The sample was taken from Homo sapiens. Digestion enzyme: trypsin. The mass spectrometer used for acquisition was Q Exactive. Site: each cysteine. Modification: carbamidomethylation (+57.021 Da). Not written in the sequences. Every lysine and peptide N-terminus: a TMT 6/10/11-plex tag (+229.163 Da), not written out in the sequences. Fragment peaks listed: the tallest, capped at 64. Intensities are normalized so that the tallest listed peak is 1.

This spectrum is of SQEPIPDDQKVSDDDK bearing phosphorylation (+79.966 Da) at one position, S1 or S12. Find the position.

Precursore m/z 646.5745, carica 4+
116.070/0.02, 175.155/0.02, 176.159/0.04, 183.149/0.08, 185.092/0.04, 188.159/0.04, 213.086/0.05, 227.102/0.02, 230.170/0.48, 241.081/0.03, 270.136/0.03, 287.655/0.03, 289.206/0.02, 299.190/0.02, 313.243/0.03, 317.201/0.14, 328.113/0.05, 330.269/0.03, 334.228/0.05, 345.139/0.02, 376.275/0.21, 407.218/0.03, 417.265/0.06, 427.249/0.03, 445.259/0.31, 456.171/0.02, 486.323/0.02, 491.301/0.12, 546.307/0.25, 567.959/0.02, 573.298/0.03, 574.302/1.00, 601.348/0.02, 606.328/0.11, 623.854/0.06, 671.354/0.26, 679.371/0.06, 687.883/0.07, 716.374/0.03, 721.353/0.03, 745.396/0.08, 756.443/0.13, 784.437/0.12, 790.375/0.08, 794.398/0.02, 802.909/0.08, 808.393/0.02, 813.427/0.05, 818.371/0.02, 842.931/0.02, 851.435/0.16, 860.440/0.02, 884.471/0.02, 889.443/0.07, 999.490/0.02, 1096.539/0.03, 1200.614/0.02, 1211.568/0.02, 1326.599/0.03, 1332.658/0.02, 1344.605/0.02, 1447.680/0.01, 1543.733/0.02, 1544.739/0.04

The modification is assigned to S12: SQEPIPDDQKVS[Phospho]DDDK. Localization to S12 is in line with b2 at 445.259, b3 at 574.302 and b4 at 671.354; localization to S1 is not.

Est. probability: 99%
Annotated peaks: b3 (574.302), tag ion (230.170), b2 (445.259), b4 (671.354), a3 (546.307), y1 (376.275), y11-98^2 (851.435), b1 (317.201), a5 (756.443), y2 (491.301), b5 (784.437), y3 (606.328), y10-98^2 (802.909), y9-98^2 (745.396), y5-98 (790.375), y6-98 (889.443), y8-98^2 (687.883), y7-98^2 (623.854), a2 (417.265), internal PDD (328.113), internal PD (213.086), internal PDDQK (813.427), internal PD-28 (185.092), b2-18 (427.249), y4 (721.353), internal DDQK (716.374), a1 (289.206), internal QK (486.323), internal DQK (601.348), internal PDDQ (456.171), internal EP (227.102)